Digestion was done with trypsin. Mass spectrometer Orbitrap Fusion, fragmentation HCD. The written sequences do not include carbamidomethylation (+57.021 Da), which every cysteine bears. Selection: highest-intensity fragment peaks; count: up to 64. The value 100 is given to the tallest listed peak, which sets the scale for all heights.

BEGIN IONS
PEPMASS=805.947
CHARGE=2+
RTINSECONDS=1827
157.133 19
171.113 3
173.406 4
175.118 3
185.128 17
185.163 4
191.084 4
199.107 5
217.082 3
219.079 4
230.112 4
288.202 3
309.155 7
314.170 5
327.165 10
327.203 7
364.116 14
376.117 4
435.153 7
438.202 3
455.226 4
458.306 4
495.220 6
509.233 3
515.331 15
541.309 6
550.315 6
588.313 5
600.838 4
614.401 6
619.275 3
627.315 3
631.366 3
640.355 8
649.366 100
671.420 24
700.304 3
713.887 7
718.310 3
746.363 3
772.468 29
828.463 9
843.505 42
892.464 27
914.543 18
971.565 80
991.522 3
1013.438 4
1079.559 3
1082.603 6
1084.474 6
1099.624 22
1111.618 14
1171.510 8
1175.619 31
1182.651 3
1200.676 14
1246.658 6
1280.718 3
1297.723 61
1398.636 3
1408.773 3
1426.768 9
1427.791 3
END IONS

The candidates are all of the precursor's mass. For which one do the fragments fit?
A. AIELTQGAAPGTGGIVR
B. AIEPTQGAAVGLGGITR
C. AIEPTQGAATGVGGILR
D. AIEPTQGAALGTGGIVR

Selected: C, AIEPTQGAATGVGGILR.

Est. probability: 0.99
Fragment annotation: y1 at 175.118, y2 at 288.202, y4 at 458.306, y5 at 515.331, y6 at 614.401, y7 at 671.420, y8 at 772.468, y9 at 843.505, y10 at 914.543, y11 at 971.565, y12 at 1099.624, y12++ at 550.315, y13 at 1200.676, y13++ at 600.838, y14 at 1297.723, y14++ at 649.366, y15 at 1426.768, y15++ at 713.887, b2 at 185.128, b3 at 314.170, y12-NH3 at 1082.603, y12-H2O++ at 541.309, y13-H2O at 1182.651, y14-H2O++ at 640.355, a2 at 157.133, internal GI at 171.113, internal PT at 199.107, internal TQ at 230.112, internal PTQ-H2O at 309.155, internal PTQ at 327.165, internal VGGI at 327.203, internal PTQGA at 455.226